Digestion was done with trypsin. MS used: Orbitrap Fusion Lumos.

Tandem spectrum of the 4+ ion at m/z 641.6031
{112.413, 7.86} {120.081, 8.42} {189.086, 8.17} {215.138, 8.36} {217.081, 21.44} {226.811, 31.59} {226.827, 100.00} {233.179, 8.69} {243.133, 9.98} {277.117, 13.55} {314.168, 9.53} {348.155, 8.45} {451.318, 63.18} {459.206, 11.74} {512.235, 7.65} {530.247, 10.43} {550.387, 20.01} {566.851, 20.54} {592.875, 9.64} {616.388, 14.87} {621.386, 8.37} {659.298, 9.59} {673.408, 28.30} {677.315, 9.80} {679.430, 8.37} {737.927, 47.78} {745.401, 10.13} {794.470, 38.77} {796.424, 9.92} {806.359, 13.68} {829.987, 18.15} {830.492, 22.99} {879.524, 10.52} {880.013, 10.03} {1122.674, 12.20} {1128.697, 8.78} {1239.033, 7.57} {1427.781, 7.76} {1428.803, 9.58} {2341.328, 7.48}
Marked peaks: 120.08 = immonium F, 189.09 = a2, 215.14 = int. EL-CO, 217.08 = b2, 243.13 = int. EL, 277.12 = int. FE, 314.17 = int. LEA, 348.16 = int. EAF, 451.32 = y1, 459.21 = b4, 512.24 = b5-H2O, 530.25 = b5, 550.39 = y2, 566.85 = y7++, 616.39 = y8++, 659.30 = b6-H2O, 673.41 = y9++, 677.32 = b6, 679.43 = y3, 737.93 = y10++, 794.47 = y11++, 806.36 = b7, 829.99 = y12++, 830.49 = y12++ M+1, 879.52 = y13++
ID: SELEAFEVALENVRPTVEVK(+304.21)
How sure: 0.99
Calculated mass: 2562.3866 Da | Mass error: -1.3 ppm | Intensity explained: 64% | Cleavages seen: 14 of 19 | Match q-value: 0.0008 | Neutral mass: 2562.383 Da | Order not shown by the fragments: S1-E2, L3-E4, R14-V17